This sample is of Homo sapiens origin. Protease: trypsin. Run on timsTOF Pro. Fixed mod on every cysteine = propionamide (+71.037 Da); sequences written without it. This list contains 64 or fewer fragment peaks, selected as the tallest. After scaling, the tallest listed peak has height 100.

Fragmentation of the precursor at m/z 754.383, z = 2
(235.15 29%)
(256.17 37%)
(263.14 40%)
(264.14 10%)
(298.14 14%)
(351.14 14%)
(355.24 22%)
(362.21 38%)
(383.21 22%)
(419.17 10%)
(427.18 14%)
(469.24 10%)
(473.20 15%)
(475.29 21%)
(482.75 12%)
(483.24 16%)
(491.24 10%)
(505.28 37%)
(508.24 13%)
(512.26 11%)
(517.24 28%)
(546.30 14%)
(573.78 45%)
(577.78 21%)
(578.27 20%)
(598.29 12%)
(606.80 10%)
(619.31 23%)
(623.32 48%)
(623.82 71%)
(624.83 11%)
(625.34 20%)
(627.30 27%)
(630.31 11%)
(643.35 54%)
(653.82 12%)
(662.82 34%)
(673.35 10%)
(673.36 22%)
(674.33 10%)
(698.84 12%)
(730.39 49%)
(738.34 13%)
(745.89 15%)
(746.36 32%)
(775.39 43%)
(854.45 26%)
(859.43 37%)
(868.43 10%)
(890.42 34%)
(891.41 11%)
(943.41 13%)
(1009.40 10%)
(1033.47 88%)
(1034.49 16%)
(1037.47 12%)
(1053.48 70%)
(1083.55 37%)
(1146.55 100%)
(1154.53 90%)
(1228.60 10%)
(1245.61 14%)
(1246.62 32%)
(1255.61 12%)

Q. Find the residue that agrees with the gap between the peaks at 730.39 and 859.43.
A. Observed difference: 129.04. Matching residue: glutamate (E). Residue mass: 129.04.

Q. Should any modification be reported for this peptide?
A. None.

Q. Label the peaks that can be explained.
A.
- 546.30: y4
- 643.35: y5 +P
- 730.39: y6 +S
- 859.43: y7 +E
- 1033.47: y8 +C
- 517.24: y8++
- 1146.55: y9 +L
- 573.78: y9++
- 1245.61: y10 +V
- 623.32: y10++
- 263.14: b2 +YV
- 362.21: b3 +V
- 475.29: b4 +L
- 625.34: y5-H2O
- 508.24: y8-H2O++
- 1228.60: y10-NH3
- 235.15: a2
- 469.24: internal PQDK
- 623.82: y10++ isotope

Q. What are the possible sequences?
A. {"YVVLCESPQDKR": "firm, 99%"}